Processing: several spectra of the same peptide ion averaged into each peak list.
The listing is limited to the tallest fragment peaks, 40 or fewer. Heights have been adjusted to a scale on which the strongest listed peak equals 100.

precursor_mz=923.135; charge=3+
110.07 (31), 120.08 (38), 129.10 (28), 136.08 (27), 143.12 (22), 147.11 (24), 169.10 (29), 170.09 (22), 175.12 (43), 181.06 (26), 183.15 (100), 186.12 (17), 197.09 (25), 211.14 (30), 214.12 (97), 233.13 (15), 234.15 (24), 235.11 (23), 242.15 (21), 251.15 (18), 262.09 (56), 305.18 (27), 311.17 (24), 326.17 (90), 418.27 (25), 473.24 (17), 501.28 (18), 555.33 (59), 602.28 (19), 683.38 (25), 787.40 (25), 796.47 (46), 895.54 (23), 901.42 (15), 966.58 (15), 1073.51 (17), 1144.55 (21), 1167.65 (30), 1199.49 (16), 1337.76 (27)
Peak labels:
imm(H)	110.07
imm(F)	120.08
y1-H2O	129.10
y1	147.11
internal-PI-CO	183.15
a2	186.12
b2-NH3	197.09
internal-PI	211.14
b2	214.12
y2	234.15
internal-LQ	242.15
internal-HL	251.15
y3	305.18
b3	311.17
internal-PID	326.17
y4	418.27
internal-PIDF	473.24
y5	555.33
internal-PIDFE	602.28
y6	683.38
y7	796.47
y8	895.54
y9	966.58
y11	1167.65
y13	1337.76
Best candidate: VNPIDFENSEGN[+0.9840]LGLSNAVLQHLASK
Conf.: 0.50
Lower-ranked matches: VNPIDFEN[+0.9840]SEGNLGLSNAVLQHLASK, 0.45
The site of the modification is ambiguous.
Taxon: Escherichia coli

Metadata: The sample originates from Escherichia coli. Method used for fragmentation: HCD.